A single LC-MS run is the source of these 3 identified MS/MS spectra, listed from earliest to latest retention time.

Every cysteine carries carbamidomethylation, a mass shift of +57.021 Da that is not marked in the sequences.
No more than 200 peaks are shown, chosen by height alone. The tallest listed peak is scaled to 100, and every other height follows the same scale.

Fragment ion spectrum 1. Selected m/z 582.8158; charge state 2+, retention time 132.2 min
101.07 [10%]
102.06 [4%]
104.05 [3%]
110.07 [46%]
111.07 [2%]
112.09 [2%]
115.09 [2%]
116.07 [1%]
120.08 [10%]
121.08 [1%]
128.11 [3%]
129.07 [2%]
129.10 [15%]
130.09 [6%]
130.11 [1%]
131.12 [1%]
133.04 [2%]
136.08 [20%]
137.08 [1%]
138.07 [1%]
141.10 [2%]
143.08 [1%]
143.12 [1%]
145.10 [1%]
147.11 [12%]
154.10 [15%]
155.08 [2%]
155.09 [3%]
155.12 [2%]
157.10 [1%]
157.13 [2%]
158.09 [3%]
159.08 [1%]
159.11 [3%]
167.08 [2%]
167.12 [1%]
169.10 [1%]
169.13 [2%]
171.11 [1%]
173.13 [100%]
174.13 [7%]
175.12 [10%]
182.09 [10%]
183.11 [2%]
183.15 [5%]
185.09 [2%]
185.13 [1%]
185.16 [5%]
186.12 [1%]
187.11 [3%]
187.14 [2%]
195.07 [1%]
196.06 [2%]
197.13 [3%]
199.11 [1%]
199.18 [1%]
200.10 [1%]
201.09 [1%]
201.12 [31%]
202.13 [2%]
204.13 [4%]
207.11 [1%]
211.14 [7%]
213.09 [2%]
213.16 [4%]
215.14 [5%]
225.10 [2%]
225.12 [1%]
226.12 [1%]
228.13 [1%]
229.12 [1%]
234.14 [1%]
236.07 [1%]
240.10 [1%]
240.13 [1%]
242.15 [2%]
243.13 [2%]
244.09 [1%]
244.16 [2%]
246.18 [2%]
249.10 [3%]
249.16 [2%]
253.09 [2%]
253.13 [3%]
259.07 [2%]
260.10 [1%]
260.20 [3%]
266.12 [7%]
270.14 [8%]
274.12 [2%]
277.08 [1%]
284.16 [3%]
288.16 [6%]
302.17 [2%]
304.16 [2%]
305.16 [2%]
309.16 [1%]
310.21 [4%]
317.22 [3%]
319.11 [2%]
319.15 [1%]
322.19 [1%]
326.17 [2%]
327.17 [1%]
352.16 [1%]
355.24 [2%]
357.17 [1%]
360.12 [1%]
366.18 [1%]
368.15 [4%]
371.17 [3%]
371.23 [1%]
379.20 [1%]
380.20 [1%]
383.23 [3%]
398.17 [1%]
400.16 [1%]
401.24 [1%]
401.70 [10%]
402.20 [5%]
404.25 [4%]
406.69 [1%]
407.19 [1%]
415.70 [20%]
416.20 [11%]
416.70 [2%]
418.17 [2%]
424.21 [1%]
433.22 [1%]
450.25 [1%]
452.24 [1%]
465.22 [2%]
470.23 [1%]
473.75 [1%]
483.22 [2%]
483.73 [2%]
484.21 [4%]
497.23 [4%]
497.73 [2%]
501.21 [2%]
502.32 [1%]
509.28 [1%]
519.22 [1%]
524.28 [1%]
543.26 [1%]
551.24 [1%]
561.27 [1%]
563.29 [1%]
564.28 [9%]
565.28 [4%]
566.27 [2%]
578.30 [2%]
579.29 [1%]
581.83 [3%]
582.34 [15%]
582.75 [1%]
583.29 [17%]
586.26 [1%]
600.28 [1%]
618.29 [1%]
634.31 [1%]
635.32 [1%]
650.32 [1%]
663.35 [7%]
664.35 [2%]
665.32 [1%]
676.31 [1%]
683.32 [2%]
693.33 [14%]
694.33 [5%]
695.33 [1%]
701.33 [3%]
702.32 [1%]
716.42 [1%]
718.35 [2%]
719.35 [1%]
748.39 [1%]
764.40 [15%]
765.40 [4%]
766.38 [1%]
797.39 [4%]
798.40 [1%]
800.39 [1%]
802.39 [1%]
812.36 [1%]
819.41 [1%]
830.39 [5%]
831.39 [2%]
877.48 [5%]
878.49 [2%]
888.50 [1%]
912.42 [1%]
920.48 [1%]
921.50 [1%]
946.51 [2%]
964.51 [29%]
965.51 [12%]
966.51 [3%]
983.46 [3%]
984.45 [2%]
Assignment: TVSLTVCSAVK
Chance of being right: 99%
Source protein: Microtubule-actin cross-linking factor 1, isoforms 1/2/3/4/5 (MACF1, Q9UPN3)
Peak assignments:
173.13  a2
201.12  b2
964.51  y9
129.10  y1-H2O
764.40  y7
965.51  y9 isotope
147.11  y1
564.28  y5
270.14  b3-H2O
174.13  a2 isotope
663.35  y6
130.09  y1-NH3
288.16  b3
877.48  y8
765.40  y7 isotope
404.25  y4
966.51  y9 2nd isotope
383.23  b4-H2O
317.22  y3
284.16  SLT-H2O internal
202.13  b2 isotope
246.18  y2
319.11  CSA internal
664.35  y6 isotope
418.17  VCSA internal
133.04  immonium C(cam)
302.17  SLT internal
946.51  y9-H2O
183.11  b2-H2O
878.49  y8 isotope
473.75  y9-H2O^2
401.24  b4
130.11  y1-H2O isotope

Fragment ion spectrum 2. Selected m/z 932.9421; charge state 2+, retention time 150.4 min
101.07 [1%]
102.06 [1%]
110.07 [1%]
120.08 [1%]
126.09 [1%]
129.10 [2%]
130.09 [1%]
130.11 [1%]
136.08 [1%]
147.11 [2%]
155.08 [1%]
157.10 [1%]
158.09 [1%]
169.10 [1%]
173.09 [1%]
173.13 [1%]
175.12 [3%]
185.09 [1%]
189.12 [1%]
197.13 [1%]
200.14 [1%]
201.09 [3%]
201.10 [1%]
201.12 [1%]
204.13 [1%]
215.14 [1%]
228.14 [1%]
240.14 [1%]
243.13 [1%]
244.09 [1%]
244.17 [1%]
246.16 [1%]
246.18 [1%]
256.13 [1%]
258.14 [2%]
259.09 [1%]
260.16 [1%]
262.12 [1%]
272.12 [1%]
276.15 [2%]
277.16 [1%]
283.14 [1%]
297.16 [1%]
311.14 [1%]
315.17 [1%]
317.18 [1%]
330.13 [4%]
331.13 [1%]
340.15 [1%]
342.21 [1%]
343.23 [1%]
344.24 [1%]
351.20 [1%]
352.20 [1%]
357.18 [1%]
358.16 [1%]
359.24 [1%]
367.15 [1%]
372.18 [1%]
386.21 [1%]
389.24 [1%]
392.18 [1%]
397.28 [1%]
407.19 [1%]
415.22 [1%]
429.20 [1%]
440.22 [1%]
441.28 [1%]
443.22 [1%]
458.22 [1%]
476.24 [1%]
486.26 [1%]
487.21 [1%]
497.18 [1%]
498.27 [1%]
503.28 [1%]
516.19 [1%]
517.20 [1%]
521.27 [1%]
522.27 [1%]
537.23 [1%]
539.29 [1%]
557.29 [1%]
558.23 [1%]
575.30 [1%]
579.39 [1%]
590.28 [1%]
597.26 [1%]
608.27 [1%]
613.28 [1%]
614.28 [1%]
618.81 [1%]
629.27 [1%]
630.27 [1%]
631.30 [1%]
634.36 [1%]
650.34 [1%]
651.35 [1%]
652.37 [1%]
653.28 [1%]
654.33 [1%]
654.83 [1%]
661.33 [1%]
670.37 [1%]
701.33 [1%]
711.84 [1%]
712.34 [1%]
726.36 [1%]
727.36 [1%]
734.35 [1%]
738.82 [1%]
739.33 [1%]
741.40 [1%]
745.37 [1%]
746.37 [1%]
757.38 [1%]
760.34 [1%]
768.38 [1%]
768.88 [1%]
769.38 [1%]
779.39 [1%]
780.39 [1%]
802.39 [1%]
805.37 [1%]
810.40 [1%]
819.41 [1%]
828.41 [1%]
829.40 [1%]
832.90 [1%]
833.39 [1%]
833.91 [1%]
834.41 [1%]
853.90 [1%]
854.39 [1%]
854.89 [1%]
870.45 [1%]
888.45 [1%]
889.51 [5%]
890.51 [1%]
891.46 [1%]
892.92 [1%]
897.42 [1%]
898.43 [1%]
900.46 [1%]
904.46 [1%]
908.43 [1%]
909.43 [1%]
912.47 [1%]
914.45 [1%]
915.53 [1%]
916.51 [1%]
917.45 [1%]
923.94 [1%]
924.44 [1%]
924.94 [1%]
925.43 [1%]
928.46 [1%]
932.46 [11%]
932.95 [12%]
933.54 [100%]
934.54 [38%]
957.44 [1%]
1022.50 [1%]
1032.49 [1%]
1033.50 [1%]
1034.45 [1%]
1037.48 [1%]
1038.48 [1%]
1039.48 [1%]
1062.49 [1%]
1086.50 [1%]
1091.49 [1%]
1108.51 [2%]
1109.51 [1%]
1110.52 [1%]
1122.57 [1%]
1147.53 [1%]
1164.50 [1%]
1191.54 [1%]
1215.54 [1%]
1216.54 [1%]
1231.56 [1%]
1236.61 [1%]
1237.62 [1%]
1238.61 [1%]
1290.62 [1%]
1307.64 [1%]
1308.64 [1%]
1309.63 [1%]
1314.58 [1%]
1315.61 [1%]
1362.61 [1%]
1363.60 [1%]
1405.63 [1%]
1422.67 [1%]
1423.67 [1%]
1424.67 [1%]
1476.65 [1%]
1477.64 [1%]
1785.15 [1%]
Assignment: AEEIDAKAEEEFNIEK
Chance of being right: 99%
Peak assignments:
932.95  precursor^2
330.13  b3
201.09  b2
1108.51  y9
129.10  y1-H2O
147.11  y1
276.15  y2
258.14  y2-H2O
1109.51  y9 isotope
1236.61  y10
1422.67  y12
1037.48  y8
1307.64  y11
173.09  a2
654.33  y11^2
130.09  y1-NH3
924.94  precursor-H2O^2 2nd isotope
923.94  precursor-H2O^2
1237.62  y10 isotope
650.34  y5
1423.67  y12 isotope
1110.52  y9 2nd isotope
389.24  y3
768.38  y13^2
120.08  immonium F
828.41  b8
1308.64  y11 isotope
629.27  b6
1038.48  y8 isotope
558.23  b5
503.28  y4
908.43  y7
458.22  KAEE internal
924.44  precursor-H2O^2 isotope
768.88  y13^2 isotope
1215.54  b11
832.90  y14^2
925.43  precursor-H2O^2 3rd isotope
415.22  a4
1476.65  b13
779.39  y6
331.13  b3 isotope
1424.67  y12 2nd isotope
259.09  EE internal
1362.61  b12
957.44  b9
200.14  AK internal
829.40  b8 isotope
443.22  b4
215.14  EI-CO internal
909.43  y7 isotope
1477.64  b13 isotope
810.40  b8-H2O
1216.54  b11 isotope
757.38  b7
262.12  FN internal
654.83  y11^2 isotope
130.11  y1-H2O isotope
711.84  y12^2
769.38  y13^2 2nd isotope
102.06  immonium E
1086.50  b10
243.13  EI internal
738.82  b13^2
780.39  y6 isotope
897.42  y15^2
739.33  b13^2 isotope
1363.60  b12 isotope
357.18  NIE internal
618.81  y10^2
651.35  y5 isotope
486.26  y4-NH3
1091.49  y9-NH3
608.27  b11^2
228.14  NI internal
1405.63  y12-NH3
630.27  b6 isotope
1290.62  y11-NH3
277.16  y2 isotope
1039.48  y8 2nd isotope

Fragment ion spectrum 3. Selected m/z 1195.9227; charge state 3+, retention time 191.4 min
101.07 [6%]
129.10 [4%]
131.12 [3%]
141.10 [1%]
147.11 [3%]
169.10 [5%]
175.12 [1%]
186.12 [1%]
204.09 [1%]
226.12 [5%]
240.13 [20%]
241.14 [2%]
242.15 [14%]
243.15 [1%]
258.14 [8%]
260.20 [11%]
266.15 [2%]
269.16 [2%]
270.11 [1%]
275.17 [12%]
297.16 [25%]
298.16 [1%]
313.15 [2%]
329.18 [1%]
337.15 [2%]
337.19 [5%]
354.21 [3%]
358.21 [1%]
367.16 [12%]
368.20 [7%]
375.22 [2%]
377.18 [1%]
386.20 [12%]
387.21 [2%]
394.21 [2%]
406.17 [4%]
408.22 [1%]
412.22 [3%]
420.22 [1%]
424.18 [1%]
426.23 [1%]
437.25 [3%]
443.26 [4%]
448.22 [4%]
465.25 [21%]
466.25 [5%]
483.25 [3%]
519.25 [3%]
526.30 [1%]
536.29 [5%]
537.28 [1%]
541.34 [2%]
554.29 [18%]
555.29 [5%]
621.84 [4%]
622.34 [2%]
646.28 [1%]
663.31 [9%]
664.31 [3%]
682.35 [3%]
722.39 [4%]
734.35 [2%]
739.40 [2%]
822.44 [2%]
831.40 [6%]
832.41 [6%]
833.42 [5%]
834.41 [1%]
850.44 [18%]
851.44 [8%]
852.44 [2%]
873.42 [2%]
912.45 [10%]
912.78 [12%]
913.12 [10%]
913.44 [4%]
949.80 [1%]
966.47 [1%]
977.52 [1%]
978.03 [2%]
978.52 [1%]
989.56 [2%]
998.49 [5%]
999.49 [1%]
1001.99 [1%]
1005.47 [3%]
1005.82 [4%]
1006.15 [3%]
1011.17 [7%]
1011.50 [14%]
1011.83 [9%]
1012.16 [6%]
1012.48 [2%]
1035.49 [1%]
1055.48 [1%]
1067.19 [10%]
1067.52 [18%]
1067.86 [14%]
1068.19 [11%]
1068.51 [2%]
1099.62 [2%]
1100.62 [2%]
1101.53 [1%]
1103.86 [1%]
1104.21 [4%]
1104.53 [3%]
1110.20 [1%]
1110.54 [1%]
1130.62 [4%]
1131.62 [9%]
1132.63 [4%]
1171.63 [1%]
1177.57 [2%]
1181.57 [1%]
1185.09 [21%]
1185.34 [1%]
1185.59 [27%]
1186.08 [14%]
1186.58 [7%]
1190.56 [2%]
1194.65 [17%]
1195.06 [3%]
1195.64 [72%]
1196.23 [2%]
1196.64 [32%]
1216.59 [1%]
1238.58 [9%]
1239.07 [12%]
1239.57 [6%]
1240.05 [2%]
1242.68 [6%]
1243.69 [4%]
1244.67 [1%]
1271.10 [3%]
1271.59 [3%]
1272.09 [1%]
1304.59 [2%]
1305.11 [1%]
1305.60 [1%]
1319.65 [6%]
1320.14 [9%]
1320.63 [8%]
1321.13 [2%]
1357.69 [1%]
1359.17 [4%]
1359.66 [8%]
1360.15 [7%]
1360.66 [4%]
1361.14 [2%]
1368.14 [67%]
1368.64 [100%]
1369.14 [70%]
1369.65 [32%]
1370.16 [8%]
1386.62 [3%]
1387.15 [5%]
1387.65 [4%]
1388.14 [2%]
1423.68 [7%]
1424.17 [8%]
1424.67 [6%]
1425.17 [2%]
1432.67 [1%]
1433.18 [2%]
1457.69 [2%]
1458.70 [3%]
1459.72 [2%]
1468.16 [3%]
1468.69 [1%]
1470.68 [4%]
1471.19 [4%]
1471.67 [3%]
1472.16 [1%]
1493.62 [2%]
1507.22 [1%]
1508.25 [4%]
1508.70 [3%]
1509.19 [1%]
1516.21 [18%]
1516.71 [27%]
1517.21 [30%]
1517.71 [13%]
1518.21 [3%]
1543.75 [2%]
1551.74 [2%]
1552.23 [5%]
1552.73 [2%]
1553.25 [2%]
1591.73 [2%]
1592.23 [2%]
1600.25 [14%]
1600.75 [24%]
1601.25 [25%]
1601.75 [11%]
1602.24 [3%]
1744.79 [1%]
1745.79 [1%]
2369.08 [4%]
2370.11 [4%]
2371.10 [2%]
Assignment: GSLQPAPAQPPGDPAAQASVSNGEDAGGGAGRELVDLK at M+1
Chance of being right: 90%
Source protein: Ubiquitin domain-containing protein UBFD1 (UBFD1, O14562)
Peak assignments:
1368.64  y29^2 isotope
1369.14  y29^2 2nd isotope
1368.14  y29^2
1369.65  y29^2 3rd isotope
1517.21  y32^2 2nd isotope
1516.71  y32^2 isotope
1185.59  y25^2 isotope
297.16  QPA internal
1601.25  y34^2 2nd isotope
1600.75  y34^2 isotope
1185.09  y25^2
465.25  b5-H2O
240.13  b3-H2O
1516.21  y32^2
554.29  b6
850.44  b9
242.15  LQ internal
1600.25  y34^2
1186.08  y25^2 2nd isotope
1517.71  y32^2 3rd isotope
367.16  PPGD internal
386.20  b4
260.20  y2
1601.75  y34^2 3rd isotope
1320.14  y28^2 isotope
258.14  b3
1359.66  y29-NH3^2
1424.17  y30-NH3^2 isotope
1320.63  y28^2 2nd isotope
851.44  b9 isotope
1360.15  y29-NH3^2 isotope
368.20  b4-H2O
1423.68  y30-NH3^2
1186.58  y25^2 3rd isotope
832.41  b9-H2O
1319.65  y28^2
1242.68  y13
1424.67  y30-NH3^2 2nd isotope
101.07  immonium Q
536.29  b6-H2O
555.29  b6 isotope
226.12  QP internal
169.10  PA internal
1552.23  y33^2 isotope
833.42  b9-H2O isotope
466.25  b5-H2O isotope
337.19  PAPA internal
1359.17  y29-H2O^2
621.84  y13^2
1360.66  y29-NH3^2 2nd isotope
1243.69  y13 isotope
722.39  b8
129.10  y1-H2O
147.11  y1
1271.10  y27^2
1458.70  y31-H2O^2
483.25  b5
241.14  b3-H2O isotope
622.34  y13^2 isotope
1551.74  y33^2
822.44  a9
1552.73  y33^2 2nd isotope
375.22  y3
1425.17  y30-NH3^2 3rd isotope
394.21  QPAP internal
1543.75  y16
1321.13  y28^2 3rd isotope
266.15  PAP internal
387.21  b4 isotope
141.10  PA-CO internal
270.11  PGD internal
358.21  a4
329.18  SLQ internal
1216.59  b13
526.30  a6
1171.63  y12
1507.22  y32-H2O^2
426.23  SLQP internal
243.15  LQ internal isotope
298.16  QPA internal isotope
1357.69  y14

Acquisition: The material is from Homo sapiens. Sample conditions: material: cell line; strain: TYKNUCP. The proteins had been digested by trypsin. Fragmentation mode: HCD.